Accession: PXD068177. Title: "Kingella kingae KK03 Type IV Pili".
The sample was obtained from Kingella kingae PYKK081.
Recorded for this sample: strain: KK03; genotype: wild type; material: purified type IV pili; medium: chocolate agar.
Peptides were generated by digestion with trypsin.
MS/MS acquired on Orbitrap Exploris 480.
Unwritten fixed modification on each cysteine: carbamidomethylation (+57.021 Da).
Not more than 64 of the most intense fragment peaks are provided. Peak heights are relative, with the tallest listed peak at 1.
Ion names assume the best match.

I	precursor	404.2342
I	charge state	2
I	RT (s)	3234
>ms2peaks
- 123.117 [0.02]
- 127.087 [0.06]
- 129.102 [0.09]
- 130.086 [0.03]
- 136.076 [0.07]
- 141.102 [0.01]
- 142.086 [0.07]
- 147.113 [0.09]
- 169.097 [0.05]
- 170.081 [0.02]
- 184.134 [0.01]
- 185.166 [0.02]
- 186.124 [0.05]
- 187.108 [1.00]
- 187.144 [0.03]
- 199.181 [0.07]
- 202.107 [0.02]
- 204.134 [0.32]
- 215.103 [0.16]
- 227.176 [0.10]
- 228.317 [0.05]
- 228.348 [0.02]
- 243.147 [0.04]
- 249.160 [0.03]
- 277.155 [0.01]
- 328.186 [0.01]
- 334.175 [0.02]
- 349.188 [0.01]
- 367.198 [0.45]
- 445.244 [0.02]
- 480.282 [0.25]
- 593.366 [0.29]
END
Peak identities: 129.10 (y1-H2O); 130.09 (y1-NH3); 136.08 (imm(Y)); 147.11 (y1); 186.12 (y2-H2O); 187.11 (a2); 199.18 (internal-IL-CO); 204.13 (y2); 215.10 (b2); 227.18 (internal-IL); 249.16 (internal-LY-CO); 277.16 (internal-LY); 328.19 (b3); 334.18 (internal-LYG); 349.19 (y3-H2O); 367.20 (y3); 480.28 (y4); 593.37 (y5)
Putative IDs:
#1 DVILYGK	0.99
Chemical formula: C38H62N8O11
Monoisotopic mass: 806.4538 Da
Precursor mass error: +0.1 ppm
Matched intensity: 87%
Cleavages seen: 5 of 6
Protein's organism: Kingella kingae
Precursor neutral mass: 806.454 Da
Residues the ladder does not order: D1-V2